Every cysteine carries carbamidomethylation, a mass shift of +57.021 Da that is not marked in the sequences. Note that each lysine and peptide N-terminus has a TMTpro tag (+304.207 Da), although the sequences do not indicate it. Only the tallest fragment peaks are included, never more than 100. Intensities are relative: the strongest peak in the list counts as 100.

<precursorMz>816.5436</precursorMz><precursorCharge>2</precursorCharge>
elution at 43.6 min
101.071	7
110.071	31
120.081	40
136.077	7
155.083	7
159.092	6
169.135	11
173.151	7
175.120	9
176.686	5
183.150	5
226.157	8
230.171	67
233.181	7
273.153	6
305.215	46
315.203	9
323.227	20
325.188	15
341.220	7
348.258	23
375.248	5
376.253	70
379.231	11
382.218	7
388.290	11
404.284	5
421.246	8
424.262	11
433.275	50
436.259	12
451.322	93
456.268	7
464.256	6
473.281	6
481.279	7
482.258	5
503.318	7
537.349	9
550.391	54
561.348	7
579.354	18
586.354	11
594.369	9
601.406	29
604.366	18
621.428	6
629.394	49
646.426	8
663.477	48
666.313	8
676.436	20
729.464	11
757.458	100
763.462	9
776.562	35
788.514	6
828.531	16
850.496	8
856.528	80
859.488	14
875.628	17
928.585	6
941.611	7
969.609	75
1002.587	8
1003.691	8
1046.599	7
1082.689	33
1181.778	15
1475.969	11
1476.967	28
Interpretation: AGPVQVLIVK, probability 99%
Modifications: only the fixed ones; Theoretical neutral mass: 1631.0631 Da; Intensity explained: 60%; Bonds covered: 8 of 9; Protein match: Atlastin-1 (Atl1, Q8BH66); Protein positions: 32-41; Precursor neutral mass: 1631.073 Da; Residues whose order the peaks leave open: P3-V4
Explained peaks: 101.071: immonium Q, 155.083: int(GP), 305.215: cleaved tag, 325.188: int(PVQ), 341.220: int(QVL), 348.258: a1, 376.253: b1, 433.275: b2, 451.322: y1, 550.391: y2, 601.406: a4, 629.394: b4, 663.477: y3, 729.464: a5, 757.458: b5, 776.562: y4, 828.531: a6, 856.528: b6, 875.628: y5, 941.611: a7, 969.609: b7, 1003.691: y6, 1082.689: b8

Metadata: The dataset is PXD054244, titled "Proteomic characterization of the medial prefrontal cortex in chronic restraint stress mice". organism=Mus musculus. Sample conditions: material: medial prefrontal cortex. enzyme=trypsin. Mass spectrometer: Orbitrap Fusion Lumos.